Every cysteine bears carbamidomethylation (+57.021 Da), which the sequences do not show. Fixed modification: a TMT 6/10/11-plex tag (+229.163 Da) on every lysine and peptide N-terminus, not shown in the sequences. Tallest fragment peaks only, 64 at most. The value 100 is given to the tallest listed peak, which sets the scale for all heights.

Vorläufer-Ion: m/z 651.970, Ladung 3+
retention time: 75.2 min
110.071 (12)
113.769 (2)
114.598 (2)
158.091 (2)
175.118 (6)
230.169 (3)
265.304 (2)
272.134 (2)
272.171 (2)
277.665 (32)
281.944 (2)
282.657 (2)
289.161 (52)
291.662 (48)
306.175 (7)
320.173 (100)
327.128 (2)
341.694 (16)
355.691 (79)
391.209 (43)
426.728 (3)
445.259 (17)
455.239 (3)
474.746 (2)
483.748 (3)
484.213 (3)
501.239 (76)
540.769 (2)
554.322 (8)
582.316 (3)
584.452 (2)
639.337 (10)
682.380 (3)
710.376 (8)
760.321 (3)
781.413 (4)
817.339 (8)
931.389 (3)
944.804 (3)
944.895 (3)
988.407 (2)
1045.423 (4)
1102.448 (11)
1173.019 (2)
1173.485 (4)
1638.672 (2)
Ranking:
1. GGTHGAAAGGGGGGGSDPDGGR, 99%
Modifications: only the fixed ones; Elemental formula: C73[13C]4H121N28[15N]O31; Calculated mass: 1952.8888 Da; Share of listed intensity explained: 87%; Bond coverage: 15 of 21; Source protein: Uncharacterized protein (CHLRE_01g004200v5, A0A2K3E4Z5); Species: Chlamydomonas reinhardtii
Peaks accounted for: y1 = 175.118 | y3 = 289.161 | y5 = 501.239 | y8 = 760.321 | y9 = 817.339 | y11 = 931.389 | y12 = 988.407 | y13 = 1045.423 | y14 = 1102.448 | y15 = 1173.485 | b3 = 445.259 | b4 = 582.316 | b4++ = 291.662 | b5 = 639.337 | b5++ = 320.173 | b6 = 710.376 | b6++ = 355.691 | b7 = 781.413 | b7++ = 391.209 | b8++ = 426.728 | b9++ = 455.239 | b10++ = 483.748 | b12++ = 540.769 | y1-NH3 = 158.091 | y3-NH3 = 272.134 | y5-NH3 = 484.213 | b4-H2O++ = 282.657 | b10-H2O++ = 474.746 | a4 = 554.322 | a6 = 682.380 | int. PDGG = 327.128 | immonium H = 110.071 | cleaved tag = 230.169

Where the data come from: Organism of origin: Chlamydomonas reinhardtii. Cleavage enzyme: trypsin. Precursor fragmentation: HCD.